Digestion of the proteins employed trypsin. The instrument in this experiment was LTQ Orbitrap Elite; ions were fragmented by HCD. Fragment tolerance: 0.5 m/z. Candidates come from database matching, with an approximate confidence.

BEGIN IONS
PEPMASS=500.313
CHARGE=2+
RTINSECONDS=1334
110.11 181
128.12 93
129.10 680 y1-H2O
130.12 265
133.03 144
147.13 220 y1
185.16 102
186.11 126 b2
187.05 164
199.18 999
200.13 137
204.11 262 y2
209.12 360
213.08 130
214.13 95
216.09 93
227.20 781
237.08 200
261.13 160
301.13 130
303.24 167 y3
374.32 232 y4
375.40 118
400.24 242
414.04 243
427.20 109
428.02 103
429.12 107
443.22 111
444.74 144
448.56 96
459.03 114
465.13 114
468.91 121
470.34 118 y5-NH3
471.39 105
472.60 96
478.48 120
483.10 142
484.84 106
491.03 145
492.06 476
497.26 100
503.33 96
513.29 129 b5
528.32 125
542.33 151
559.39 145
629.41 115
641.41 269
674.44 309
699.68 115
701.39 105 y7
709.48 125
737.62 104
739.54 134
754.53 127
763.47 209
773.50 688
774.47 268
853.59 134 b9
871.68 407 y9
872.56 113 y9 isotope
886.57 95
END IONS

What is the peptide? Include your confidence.
1) KGLDVIAVGK (prob. 99%)

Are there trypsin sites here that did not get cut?
Uncut after K1; total 1.